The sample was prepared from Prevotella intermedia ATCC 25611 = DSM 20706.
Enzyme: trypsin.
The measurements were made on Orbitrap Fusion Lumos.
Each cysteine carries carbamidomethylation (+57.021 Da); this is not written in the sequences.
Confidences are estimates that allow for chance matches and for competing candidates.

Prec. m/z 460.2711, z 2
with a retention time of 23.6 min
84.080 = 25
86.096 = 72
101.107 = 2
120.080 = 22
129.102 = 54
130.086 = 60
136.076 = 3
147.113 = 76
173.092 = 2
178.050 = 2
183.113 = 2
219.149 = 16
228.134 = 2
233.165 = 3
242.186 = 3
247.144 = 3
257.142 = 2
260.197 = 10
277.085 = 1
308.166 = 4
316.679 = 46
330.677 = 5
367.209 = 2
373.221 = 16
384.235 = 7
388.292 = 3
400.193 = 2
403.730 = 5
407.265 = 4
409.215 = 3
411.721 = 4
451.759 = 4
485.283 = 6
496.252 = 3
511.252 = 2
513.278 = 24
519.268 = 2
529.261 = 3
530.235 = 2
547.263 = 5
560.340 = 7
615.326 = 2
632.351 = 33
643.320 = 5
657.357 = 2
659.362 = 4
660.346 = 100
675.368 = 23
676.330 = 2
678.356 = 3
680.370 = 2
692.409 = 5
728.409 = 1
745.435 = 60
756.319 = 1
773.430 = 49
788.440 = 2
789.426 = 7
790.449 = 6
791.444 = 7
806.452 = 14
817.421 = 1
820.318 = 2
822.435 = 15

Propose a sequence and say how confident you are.
LNREFIK
Probability: 0.99
Not ruled out: none

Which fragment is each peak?
84.080 [imm(K-NH3)], 86.096 [imm(L/I)], 101.107 [imm(K)], 120.080 [imm(F)], 129.102 [y1-H2O], 130.086 [y1-NH3], 147.113 [y1], 228.134 [b2], 242.186 [y2-H2O], 257.142 [b4^2+], 260.197 [y2], 330.677 [b5^2+], 367.209 [b3-NH3], 384.235 [b3], 400.193 [internal NRE], 403.730 [y6^2+], 407.265 [y3], 451.759 [precursor-NH3^2+], 485.283 [a4], 496.252 [b4-NH3], 513.278 [b4], 547.263 [internal NREF], 632.351 [a5], 643.320 [b5-NH3], 660.346 [b5], 692.409 [y5], 745.435 [a6], 773.430 [b6], 788.440 [y6-H2O], 789.426 [y6-NH3], 806.452 [y6]
Another precursor seems to contribute: VFDGDKLK, charge 2, m/z 461.26; its peaks: 247.144 [b2], 388.292 [y3], 560.340 [y5], 675.368 [y6], 822.435 [y7]